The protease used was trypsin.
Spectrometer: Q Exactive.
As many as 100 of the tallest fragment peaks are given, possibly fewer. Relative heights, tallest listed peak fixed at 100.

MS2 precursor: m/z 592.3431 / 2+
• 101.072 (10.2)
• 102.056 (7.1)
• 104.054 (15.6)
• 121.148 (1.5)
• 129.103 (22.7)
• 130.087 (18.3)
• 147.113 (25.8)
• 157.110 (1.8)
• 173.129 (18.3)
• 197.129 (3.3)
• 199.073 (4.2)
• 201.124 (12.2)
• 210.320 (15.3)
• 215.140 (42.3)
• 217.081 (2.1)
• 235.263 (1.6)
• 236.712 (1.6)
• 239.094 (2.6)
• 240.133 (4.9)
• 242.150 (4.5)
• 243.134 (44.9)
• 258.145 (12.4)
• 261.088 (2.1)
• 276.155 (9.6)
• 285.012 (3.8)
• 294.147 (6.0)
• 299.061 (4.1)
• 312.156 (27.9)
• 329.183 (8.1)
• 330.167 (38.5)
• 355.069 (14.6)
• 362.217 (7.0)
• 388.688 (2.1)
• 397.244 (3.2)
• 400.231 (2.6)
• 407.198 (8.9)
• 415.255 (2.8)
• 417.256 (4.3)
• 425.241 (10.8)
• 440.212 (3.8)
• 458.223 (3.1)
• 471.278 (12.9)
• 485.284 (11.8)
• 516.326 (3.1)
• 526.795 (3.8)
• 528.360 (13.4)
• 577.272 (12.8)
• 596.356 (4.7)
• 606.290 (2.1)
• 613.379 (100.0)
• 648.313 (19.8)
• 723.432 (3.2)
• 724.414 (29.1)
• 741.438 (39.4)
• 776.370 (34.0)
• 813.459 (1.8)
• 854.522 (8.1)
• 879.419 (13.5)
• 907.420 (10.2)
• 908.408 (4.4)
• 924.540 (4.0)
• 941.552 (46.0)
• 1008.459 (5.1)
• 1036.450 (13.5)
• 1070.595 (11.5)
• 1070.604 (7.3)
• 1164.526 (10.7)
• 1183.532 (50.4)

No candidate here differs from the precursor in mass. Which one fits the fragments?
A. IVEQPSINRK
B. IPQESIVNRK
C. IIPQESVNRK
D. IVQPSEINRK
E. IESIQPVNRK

Answer: E

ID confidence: almost certain, 99%
Annotation: 101.07 is immonium Q; 102.06 is immonium E; 129.10 is y1-H2O; 130.09 is y1-NH3; 147.11 is y1; 173.13 is internal SI-CO; 197.13 is internal PV; 199.07 is internal ES-H2O; 201.12 is internal SI; 215.14 is a2; 217.08 is internal ES; 242.15 is internal IQ; 243.13 is b2; 312.16 is b3-H2O; 329.18 is internal SIQ; 330.17 is b3; 400.23 is y3-NH3; 417.26 is y3; 425.24 is b4-H2O; 458.22 is internal ESIQ; 471.28 is y8^2; 516.33 is y4; 526.80 is y9-H2O^2; 596.36 is y5-NH3; 613.38 is y5; 724.41 is y6-NH3; 741.44 is y6; 854.52 is y7; 941.55 is y8; 1070.60 is y9